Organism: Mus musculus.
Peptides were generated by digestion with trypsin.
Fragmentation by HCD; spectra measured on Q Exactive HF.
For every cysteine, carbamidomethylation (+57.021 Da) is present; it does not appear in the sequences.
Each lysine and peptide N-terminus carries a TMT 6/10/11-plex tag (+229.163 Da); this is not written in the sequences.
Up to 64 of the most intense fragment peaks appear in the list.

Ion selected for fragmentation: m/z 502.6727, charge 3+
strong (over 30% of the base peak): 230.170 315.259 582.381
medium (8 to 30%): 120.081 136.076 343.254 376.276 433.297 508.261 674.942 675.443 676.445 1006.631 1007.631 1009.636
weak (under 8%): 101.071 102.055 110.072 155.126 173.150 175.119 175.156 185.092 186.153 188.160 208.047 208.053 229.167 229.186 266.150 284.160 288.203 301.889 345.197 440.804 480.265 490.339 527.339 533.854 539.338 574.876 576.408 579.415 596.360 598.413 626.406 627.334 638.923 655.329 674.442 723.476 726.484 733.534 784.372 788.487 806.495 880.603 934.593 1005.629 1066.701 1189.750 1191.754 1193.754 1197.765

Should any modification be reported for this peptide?
No.

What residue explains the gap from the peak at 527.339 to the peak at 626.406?
The difference is 99.067, which corresponds to valine (V), residue mass 99.068.

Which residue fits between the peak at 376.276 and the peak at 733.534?
Observed difference: 357.258. Matching residue: lysine (K) with a TMT 6/10/11-plex tag. Residue mass: 357.258.

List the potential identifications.
LPSVFKK (confidence 99%)

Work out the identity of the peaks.
376.276 y1, 733.534 y2, 880.603 y3, 440.804 y3^2+, 490.339 y4^2+, 1066.701 y5, 533.854 y5^2+, 582.381 y6^2+, 343.254 b1, 527.339 b3, 626.406 b4, 315.259 a1, 598.413 a4, 266.150 internal-PSV-H2O, 284.160 internal-PSV, 788.487 internal-PSVFK, 120.081 imm F, 230.170 cleaved tag

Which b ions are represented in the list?
b1, b3 and b4.